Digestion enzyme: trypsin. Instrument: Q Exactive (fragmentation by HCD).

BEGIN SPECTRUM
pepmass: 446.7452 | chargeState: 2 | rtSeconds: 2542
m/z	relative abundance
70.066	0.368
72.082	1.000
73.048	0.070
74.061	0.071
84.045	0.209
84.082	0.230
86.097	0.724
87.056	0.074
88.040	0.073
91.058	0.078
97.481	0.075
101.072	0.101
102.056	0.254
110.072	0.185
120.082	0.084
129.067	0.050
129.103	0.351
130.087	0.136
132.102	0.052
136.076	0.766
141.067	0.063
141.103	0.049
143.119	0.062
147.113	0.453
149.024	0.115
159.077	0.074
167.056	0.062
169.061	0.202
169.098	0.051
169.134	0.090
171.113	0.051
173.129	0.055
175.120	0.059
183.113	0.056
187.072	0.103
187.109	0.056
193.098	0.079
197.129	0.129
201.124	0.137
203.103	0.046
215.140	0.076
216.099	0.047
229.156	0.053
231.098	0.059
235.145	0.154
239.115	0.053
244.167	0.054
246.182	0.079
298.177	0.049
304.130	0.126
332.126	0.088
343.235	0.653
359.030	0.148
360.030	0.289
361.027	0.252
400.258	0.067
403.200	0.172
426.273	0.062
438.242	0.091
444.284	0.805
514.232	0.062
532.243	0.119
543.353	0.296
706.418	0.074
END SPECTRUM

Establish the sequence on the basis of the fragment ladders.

The precursor, m/z 446.7452 with charge state 2+, has neutral mass 891.476 Da.

y series, read from the C-terminus, beginning at water plus a proton (19.018):
y1 147.113: +128.095 = K
y2 246.182: +99.069 = V
y3 343.235: +97.053 = P
y4 444.284: +101.049 = T
y5 543.353: +99.069 = V
y6 706.418: +163.065 = Y
Gap from the last y ion to MH+: 186.07 = a gap that fits W, or A + D, or E + G (order open)

These singly charged ions give only part of the sequence: <186.07>YVTPVK.

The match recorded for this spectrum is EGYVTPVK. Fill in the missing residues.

186.07 = EG (calculated 186.064)
Its calculated mass is 891.470 Da, and the precursor gives 891.476.

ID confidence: very high, 99%
Assignments: 147.113: y1 | 246.182: y2 | 343.235: y3 | 444.284: y4 | 543.353: y5 | 706.418: y6 | 187.072: b2 | 129.103: y1-H2O | 130.087: y1-NH3 | 229.156: y2-NH3 | 426.273: y4-H2O | 169.061: b2-H2O | 332.126: b3-H2O | 532.243: b5-H2O | 102.056: a1 | 159.077: a2 | 169.134: int. PV-CO | 173.129: int. VT-CO | 183.113: int. VT-H2O | 197.129: int. PV | 201.124: int. VT | 298.177: int. VTP | 70.066: imm P | 72.082: imm V | 74.061: imm T | 84.045: imm E-H2O | 84.082: imm K-NH3 | 136.076: imm Y